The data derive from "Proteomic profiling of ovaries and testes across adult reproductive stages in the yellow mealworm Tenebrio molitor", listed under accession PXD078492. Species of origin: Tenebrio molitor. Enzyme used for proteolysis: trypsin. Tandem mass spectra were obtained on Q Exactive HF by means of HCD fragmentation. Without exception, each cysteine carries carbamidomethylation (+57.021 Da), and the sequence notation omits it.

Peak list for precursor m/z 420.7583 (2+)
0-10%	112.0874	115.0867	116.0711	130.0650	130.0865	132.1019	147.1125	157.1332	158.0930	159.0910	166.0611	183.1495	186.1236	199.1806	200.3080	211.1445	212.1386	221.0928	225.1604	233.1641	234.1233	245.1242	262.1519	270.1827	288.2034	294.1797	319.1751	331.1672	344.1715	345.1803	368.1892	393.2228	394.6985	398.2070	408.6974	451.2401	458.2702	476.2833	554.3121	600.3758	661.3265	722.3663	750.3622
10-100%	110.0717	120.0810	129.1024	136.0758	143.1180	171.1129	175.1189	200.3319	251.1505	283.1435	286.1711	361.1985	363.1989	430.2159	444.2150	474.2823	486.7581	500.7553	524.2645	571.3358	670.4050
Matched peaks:
imm(R-NH3) 112.0874
a2 143.1180
y1-NH3 158.0930
imm(W) 159.0910
b2 171.1129
y1 175.1189
internal-PL-CO 183.1495
internal-PL 211.1445
b3 270.1827
y4(2+) 286.1711
y2-NH3 344.1715
y2 361.1985
y3 474.2823
y4-NH3 554.3121
y4 571.3358
y5 670.4050
Peptide call: GIVPLWR (0.98)
Modified residues: none
Elemental formula: C41H65N11O8
Calculated monoisotopic mass: 839.5018 Da
Precursor error: +0.3 ppm
Share of listed intensity explained: 46%
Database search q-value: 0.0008
Species: Tenebrio molitor
Order not shown by the fragments: G1-I2